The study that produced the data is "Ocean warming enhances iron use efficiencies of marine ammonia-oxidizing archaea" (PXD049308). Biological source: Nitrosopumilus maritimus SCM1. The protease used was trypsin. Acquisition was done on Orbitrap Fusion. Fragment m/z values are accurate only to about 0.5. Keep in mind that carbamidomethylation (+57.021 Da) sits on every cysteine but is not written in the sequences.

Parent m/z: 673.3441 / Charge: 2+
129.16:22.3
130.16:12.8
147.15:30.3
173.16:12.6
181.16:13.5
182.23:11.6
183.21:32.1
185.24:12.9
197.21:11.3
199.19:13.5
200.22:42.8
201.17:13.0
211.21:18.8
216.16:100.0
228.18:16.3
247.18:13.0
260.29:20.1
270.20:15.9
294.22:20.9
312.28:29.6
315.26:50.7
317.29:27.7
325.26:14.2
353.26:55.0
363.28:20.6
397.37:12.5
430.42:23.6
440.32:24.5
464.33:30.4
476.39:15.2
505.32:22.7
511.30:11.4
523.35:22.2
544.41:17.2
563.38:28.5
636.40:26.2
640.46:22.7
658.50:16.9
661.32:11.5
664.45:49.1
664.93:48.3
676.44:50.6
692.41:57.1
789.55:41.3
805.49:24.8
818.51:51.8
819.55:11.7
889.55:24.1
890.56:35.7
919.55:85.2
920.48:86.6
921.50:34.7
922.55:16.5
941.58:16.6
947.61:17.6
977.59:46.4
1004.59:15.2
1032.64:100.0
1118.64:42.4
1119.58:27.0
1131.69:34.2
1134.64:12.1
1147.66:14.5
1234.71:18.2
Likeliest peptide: QVNDACDILGIK 99%
PTMs: only the fixed ones; Molecular formula: C56H96N16O20S; Calculated monoisotopic mass: 1344.6708 Da; Mass error: +2.2 ppm; Bonds covered: 9 of 11; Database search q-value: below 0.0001; From protein: Glutamate dehydrogenase (Nmar_1312, A9A2G9); Protein's organism: Nitrosopumilus maritimus; Residues the ladder does not order: Q1-V2, D7-I8
Assignments:
ion	m/z
y7	818.51
precursor-H2O 2+	664.45
a2	200.22
y10	1118.64
y1	147.15
y3	317.29
y10 iso1	1119.58
b4-NH3	440.32
y8	889.55
y4	430.42
y6-H2O	640.46
y1-H2O	129.16
y2	260.29
b2-NH3	211.21
y6	658.50
b2	228.18
y9	1004.59
b3-NH3	325.26
y7 iso1	819.55
b5-NH3	511.30